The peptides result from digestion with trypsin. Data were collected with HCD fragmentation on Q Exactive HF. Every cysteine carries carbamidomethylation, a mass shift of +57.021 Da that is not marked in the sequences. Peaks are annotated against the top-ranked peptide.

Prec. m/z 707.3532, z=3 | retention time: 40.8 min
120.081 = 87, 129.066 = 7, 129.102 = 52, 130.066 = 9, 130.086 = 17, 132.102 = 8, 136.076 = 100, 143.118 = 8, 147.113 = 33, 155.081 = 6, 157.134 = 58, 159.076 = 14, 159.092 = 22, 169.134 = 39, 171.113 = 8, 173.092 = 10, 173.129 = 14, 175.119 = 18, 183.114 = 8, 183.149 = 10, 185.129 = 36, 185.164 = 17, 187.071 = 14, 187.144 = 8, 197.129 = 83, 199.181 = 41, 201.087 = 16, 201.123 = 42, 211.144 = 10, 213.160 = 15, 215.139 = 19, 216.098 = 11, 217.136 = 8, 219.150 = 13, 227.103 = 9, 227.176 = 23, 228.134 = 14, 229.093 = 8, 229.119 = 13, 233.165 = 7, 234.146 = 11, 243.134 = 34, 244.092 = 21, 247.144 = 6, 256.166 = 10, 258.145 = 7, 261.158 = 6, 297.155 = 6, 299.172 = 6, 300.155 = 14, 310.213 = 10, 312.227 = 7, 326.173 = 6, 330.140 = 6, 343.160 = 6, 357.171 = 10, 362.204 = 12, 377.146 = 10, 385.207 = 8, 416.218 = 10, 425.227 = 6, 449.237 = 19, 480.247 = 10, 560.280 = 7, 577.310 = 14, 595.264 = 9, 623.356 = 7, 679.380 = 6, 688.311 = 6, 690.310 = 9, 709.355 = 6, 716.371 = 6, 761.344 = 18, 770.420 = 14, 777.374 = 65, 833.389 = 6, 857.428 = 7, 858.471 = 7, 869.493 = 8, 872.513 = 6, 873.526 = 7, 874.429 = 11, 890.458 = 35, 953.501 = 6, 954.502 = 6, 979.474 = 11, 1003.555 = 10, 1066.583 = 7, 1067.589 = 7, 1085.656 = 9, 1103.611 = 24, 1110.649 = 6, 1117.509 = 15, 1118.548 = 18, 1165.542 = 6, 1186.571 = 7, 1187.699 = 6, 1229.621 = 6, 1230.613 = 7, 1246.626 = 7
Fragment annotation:
* 120.08 = imm. F
* 777.37 = y7
* 157.13 = a2
* 129.10 = y1-H2O
* 185.13 = b2
* 890.46 = y8
* 147.11 = y1
* 449.24 = y4
* 761.34 = b7
* 130.09 = y1-NH3
* 1117.51 = b10
* 362.20 = y3
* 874.43 = b8
* 173.09 = y3-NH3++
* 1003.56 = y9
* 256.17 = b3
* 377.15 = int. FND
* 385.21 = b4
* 258.15 = y2-NH3
* 1246.63 = y11
* 1230.61 = b11
* 343.16 = int. NDI
ID: AIAEFNDIQDLLAEQSSQK
Posterior probability: 0.99
Modifications: none; Formula: C91H146N24O34; Calculated mass: 2119.0433 Da; Bond coverage: 11 of 18; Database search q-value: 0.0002; Precursor neutral mass: 2119.038 Da